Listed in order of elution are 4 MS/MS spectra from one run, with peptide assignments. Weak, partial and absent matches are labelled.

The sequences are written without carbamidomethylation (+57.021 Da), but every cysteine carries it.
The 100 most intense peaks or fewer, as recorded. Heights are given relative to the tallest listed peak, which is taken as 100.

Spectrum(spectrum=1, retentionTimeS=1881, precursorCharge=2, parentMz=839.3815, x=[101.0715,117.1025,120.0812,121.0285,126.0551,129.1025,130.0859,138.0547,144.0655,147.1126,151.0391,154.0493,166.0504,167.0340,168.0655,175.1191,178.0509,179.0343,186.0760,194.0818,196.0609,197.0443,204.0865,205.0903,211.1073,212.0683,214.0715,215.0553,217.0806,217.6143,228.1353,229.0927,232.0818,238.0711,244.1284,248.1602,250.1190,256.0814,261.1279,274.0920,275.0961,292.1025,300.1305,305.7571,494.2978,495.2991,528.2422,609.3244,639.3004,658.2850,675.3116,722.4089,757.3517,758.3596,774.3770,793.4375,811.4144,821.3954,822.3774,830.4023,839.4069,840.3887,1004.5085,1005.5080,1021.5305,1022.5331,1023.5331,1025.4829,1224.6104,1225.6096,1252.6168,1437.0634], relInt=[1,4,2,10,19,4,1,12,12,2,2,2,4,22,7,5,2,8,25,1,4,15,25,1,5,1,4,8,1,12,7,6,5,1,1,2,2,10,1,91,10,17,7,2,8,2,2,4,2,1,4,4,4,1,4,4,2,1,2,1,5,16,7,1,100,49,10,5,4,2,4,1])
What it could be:
1) NNALDFVT(+656.23)K	90%
Elemental formula: C70H112N14O33
Matched intensity: 68%
Species: Homo sapiens
Order taken from the database: none
Identified fragments: 147.1126 (y1+); 248.1602 (y2+); 494.2978 (y4+); 609.3244 (y5+); 722.4089 (y6+); 793.4375 (y7+); 229.0927 (b2+); 300.1305 (b3+); 528.2422 (b5+); 675.3116 (b6+); 774.3770 (b7+); 129.1025 (y1-H2O+); 130.0859 (y1-NH3+); 212.0683 (b2-NH3+); 658.2850 (b6-NH3+); 757.3517 (b7-NH3+); 138.0547 (ox HexNAc fragment); 144.0655 (ox HexNAc fragment); 168.0655 (ox HexNAc-2H2O); 186.0760 (ox HexNAc-H2O); 204.0865 (ox HexNAc); 274.0920 (ox NeuAc-H2O); 292.1025 (ox NeuAc); 1021.5305 (Y0+); 1224.6104 (Y1+); 120.0812 (F immonium); 205.0903 (ox HexNAc M+1); 275.0961 (ox NeuAc-H2O M+1); 495.2991 (y4+ M+1); 758.3596 (b7-NH3+ M+1); 1022.5331 (Y0+ M+1); 1023.5331 (Y0+ M+2); 1225.6096 (Y1+ M+1)

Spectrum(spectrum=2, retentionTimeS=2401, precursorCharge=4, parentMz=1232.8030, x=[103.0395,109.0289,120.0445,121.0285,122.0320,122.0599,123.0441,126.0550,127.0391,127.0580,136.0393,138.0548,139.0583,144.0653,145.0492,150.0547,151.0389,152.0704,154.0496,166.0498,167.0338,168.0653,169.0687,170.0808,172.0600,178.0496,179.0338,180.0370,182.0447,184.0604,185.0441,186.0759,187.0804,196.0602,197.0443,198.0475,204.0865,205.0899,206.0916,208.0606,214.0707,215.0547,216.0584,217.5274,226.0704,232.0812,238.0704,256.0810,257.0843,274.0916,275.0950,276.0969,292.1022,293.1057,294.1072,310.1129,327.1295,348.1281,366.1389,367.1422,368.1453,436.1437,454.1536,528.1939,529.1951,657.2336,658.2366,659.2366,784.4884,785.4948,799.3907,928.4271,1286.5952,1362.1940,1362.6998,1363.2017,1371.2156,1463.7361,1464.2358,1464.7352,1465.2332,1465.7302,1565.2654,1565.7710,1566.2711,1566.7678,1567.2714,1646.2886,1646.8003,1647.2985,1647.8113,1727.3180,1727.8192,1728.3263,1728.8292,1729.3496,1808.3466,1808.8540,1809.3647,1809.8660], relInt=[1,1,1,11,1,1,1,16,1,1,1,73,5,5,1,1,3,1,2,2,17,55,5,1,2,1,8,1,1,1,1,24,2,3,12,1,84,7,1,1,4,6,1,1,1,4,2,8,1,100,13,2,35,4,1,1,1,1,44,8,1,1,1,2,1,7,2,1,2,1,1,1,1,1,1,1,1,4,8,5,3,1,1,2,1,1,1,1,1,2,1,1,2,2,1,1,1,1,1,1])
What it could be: none found

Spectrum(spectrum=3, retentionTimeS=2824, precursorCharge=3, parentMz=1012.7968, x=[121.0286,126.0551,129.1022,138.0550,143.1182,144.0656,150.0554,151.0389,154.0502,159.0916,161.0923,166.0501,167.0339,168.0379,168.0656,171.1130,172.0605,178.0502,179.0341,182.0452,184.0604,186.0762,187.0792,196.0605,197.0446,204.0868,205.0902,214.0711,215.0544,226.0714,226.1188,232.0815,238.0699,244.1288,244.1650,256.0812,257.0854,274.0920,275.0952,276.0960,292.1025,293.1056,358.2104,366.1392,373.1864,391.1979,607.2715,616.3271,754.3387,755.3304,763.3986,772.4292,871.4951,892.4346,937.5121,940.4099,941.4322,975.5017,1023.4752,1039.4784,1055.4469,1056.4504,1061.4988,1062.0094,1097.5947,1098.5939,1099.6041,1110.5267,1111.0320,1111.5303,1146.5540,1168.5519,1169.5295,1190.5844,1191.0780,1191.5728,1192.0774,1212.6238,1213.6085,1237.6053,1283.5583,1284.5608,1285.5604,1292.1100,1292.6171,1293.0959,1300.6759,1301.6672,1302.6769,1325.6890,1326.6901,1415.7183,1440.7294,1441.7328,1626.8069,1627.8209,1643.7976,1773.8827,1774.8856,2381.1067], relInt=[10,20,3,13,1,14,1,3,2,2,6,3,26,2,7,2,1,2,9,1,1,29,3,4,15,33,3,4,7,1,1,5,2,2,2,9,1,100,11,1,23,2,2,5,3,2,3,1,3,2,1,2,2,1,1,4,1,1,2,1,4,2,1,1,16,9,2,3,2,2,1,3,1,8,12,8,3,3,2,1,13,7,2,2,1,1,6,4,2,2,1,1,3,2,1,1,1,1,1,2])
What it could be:
1) DKFSEFWDLDPEVRPTSAVAA, carrying O-linked sugar of composition HexNAc1Hex1NeuAc1 (+656.228 Da) at an undetermined site	90%
Identified fragments: 161.0923 (y2+); 772.4292 (y8+); 871.4951 (y9+); 1097.5947 (y11+); 1212.6238 (y12+); 1325.6890 (y13+); 1440.7294 (y14+); 1626.8069 (y15+); 244.1288 (b2+); 391.1979 (b3+); 607.2715 (b5+); 754.3387 (b6+); 940.4099 (b7+); 1055.4469 (b8+); 1283.5583 (b10+); 755.3304 (b12++); 1110.5267 (b19++); 226.1188 (b2-H2O+); 373.1864 (b3-H2O+); 138.0550 (ox HexNAc fragment); 144.0656 (ox HexNAc fragment); 168.0656 (ox HexNAc-2H2O); 186.0762 (ox HexNAc-H2O); 204.0868 (ox HexNAc); 274.0920 (ox NeuAc-H2O); 292.1025 (ox NeuAc); 366.1392 (ox HexHexNAc); 1190.5844 (Y0++); 1292.1100 (Y1++); 143.1182 (AV-CO internal); 171.1130 (AV internal); 159.0916 (W immonium); 187.0792 (ox HexNAc-H2O M+1); 205.0902 (ox HexNAc M+1); 275.0952 (ox NeuAc-H2O M+1); 276.0960 (ox NeuAc-H2O M+2); 293.1056 (ox NeuAc M+1); 1056.4504 (b8+ M+1); 1098.5939 (y11+ M+1); 1099.6041 (y11+ M+2); 1111.0320 (b19++ M+1); 1111.5303 (b19++ M+2); 1191.0780 (Y0++ M+1); 1191.5728 (Y0++ M+2); 1192.0774 (Y0++ M+3); 1284.5608 (b10+ M+1); 1285.5604 (b10+ M+2); 1292.6171 (Y1++ M+1); 1326.6901 (y13+ M+1); 1441.7328 (y14+ M+1); 1627.8209 (y15+ M+1)

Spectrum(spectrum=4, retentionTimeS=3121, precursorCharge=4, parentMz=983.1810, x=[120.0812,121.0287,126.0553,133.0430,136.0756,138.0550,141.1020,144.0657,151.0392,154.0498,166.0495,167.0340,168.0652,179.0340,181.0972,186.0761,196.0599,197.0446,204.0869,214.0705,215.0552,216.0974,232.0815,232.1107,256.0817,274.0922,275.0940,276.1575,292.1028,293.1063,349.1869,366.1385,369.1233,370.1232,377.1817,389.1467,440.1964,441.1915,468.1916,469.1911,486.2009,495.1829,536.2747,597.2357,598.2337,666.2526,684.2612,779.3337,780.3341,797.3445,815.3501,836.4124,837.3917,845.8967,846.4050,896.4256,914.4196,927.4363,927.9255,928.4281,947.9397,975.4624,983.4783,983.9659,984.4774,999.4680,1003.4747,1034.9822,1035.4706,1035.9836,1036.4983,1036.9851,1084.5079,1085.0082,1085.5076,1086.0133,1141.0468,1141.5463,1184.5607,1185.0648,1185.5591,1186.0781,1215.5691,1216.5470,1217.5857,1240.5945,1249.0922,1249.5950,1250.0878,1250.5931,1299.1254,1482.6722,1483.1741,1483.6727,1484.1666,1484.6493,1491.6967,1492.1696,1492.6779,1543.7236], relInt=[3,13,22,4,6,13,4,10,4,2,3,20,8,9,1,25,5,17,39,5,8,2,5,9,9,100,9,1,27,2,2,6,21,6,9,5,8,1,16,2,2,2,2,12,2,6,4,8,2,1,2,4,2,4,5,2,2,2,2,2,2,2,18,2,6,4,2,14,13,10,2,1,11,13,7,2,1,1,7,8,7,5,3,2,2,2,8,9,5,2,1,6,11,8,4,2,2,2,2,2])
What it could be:
1) EPCVESLVSQYFQTVTDYGKDLM(+15.99)EK + O-linked sugar of composition HexNAc1Hex1NeuAc2 (+947.323 Da) (site open)	90%
Identified fragments: 276.1575 (y2+); 536.2747 (y4+); 836.4124 (y7+); 999.4680 (y8+); 1215.5691 (y10+); 1543.7236 (y13+); 845.8967 (y14++); 927.4363 (y15++); 1034.9822 (y17++); 1084.5079 (y18++); 1141.0468 (y19++); 1184.5607 (y20++); 1249.0922 (y21++); 486.2009 (b4+); 815.3501 (b7+); 914.4196 (b8+); 837.3917 (y14-NH3++); 1240.5945 (y21-NH3++); 369.1233 (b3-H2O+); 468.1916 (b4-H2O+); 597.2357 (b5-H2O+); 684.2612 (b6-H2O+); 797.3445 (b7-H2O+); 896.4256 (b8-H2O+); 138.0550 (ox HexNAc fragment); 144.0657 (ox HexNAc fragment); 168.0652 (ox HexNAc-2H2O); 186.0761 (ox HexNAc-H2O); 204.0869 (ox HexNAc); 274.0922 (ox NeuAc-H2O); 292.1028 (ox NeuAc); 366.1385 (ox HexHexNAc); 1491.6967 (Y0++); 216.0974 (SQ internal); 349.1869 (YGK internal); 377.1817 (FQT internal); 389.1467 (CVE internal); 120.0812 (F immonium); 133.0430 (C(cam) immonium); 136.0756 (Y immonium); 275.0940 (ox NeuAc-H2O M+1); 293.1063 (ox NeuAc M+1); 370.1232 (b3-H2O+ M+1); 469.1911 (b4-H2O+ M+1); 598.2337 (b5-H2O+ M+1); 846.4050 (y14++ M+1); 1085.0082 (y18++ M+1); 1085.5076 (y18++ M+2); 1086.0133 (y18++ M+3); 1141.5463 (y19++ M+1); 1185.0648 (y20++ M+1); 1185.5591 (y20++ M+2); 1249.5950 (y21++ M+1); 1250.0878 (y21++ M+2); 1250.5931 (y21++ M+3)

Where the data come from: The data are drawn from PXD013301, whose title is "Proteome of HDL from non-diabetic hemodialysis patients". The biological material was derived from Homo sapiens. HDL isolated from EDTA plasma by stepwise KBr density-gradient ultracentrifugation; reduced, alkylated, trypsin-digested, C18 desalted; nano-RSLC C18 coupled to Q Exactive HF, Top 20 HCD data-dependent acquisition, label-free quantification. Experimental condition: material: HDL from plasma; clinical group: hemodialysis, non-diabetic. The sample was digested using trypsin.